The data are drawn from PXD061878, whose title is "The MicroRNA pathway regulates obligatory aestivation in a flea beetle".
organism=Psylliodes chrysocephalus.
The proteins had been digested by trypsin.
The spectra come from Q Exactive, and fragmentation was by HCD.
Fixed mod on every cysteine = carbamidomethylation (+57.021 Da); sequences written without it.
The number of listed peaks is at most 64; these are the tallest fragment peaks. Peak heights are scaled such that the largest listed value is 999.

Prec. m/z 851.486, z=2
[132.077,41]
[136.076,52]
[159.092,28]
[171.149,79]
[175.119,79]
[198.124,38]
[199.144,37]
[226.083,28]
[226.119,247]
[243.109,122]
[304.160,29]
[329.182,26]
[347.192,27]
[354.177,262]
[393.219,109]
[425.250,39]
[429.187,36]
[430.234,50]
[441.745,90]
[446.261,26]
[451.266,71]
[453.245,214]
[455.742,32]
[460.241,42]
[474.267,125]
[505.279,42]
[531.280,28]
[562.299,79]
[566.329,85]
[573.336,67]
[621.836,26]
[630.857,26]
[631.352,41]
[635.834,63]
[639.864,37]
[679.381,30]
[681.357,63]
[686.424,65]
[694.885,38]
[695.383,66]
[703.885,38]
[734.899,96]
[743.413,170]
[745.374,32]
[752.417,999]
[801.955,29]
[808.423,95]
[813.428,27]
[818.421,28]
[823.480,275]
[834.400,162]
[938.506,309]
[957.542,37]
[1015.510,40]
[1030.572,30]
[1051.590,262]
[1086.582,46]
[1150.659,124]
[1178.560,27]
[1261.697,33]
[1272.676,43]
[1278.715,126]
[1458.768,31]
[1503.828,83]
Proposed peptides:
  VVPQQVLN[Deamidated]HLVGLER (confidence 99%)
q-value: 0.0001 | Protein's organism: Psylliodes chrysocephalus
Peak assignments: y13^2 = 752.417, y8 = 938.506, y7 = 823.480, y9 = 1051.590, int PQQ = 354.177, int PQ = 226.119, int VPQQ = 453.245, y13-H2O^2 = 743.413, y11 = 1278.715, y4 = 474.267, y10 = 1150.659, int PQQVL = 566.329, y13 = 1503.828, a2 = 171.149, y1 = 175.119, y5 = 573.336, y12-NH3^2 = 695.383, y6 = 686.424, int PQQVLN[Deamidated] = 681.357, y11-NH3^2 = 631.352, int PQ-CO = 198.124, y12-H2O^2 = 694.885, y12^2 = 703.885, y11^2 = 639.864, b2 = 199.144, y11-NH3 = 1261.697, y14^2 = 801.955, y2 = 304.160, y11-H2O^2 = 630.857